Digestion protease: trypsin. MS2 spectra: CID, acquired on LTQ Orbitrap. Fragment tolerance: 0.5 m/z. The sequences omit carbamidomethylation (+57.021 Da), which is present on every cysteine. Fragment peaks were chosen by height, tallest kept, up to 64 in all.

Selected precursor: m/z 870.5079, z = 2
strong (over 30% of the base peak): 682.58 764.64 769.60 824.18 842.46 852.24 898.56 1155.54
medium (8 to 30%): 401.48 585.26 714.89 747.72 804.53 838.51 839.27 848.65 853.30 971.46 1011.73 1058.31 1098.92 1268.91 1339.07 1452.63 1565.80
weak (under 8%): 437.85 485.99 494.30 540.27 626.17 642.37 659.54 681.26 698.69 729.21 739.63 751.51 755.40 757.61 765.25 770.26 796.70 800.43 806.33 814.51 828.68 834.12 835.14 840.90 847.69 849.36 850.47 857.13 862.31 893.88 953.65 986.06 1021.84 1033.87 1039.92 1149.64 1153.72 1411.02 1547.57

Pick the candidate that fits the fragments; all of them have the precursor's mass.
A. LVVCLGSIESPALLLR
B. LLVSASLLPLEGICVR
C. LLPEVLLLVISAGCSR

A - LVVCLGSIESPALLLR.

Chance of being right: 0.99
What each peak is: 401.48 y3; 682.58 y6; 769.60 y7; 898.56 y8; 1011.73 y9; 1098.92 y10; 1268.91 y12; 714.89 y13++; 764.64 y14++; 642.37 b6; 729.21 b7; 842.46 b8; 971.46 b9; 1058.31 b10; 1452.63 b14; 1565.80 b15; 751.51 y7-H2O; 953.65 b9-H2O; 585.26 b5 or y5; 1155.54 y11 or b11